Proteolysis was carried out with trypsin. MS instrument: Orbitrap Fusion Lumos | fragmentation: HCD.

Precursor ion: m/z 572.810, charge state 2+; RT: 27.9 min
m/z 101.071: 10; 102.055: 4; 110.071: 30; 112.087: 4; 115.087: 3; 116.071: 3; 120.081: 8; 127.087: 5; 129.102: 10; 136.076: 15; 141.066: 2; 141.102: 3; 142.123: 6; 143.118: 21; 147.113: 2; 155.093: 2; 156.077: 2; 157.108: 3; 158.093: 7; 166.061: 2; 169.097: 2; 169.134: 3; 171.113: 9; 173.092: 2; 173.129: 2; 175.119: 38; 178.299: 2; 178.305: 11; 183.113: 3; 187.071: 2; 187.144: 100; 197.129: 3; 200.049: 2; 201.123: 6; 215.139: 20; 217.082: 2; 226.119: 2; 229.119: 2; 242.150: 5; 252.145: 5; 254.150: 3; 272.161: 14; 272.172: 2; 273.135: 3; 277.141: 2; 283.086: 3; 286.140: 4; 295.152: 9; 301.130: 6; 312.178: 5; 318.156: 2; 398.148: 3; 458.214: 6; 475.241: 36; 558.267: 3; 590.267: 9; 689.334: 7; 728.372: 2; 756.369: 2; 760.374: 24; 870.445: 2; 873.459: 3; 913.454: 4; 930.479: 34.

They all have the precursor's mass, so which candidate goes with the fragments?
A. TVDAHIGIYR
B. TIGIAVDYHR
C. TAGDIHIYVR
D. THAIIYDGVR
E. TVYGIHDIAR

Answer: B, TIGIAVDYHR. b and y ions matched to peaks: 2 for A, 10 for B, 2 for C, 1 for D and 2 for E.

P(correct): 0.99
Fragment assignments: imm(H) 110.071, imm(R-NH3) 112.087, imm(Y) 136.076, int IG-CO 143.118, y1-H2O+ 157.108, y1-NH3+ 158.093, int IG 171.113, y1+ 175.119, a2+ 187.144, b2-H2O+ 197.129, b2+ 215.139, int GIA 242.150, b3-H2O+ 254.150, b3+ 272.161, int YH-CO 273.135, int AVD 286.140, y2-NH3+ 295.152, int YH 301.130, y2+ 312.178, y3-NH3+ 458.214, y3+ 475.241, y4+ 590.267, y5+ 689.334, y6+ 760.374, y7+ 873.459, y8-NH3+ 913.454, y8+ 930.479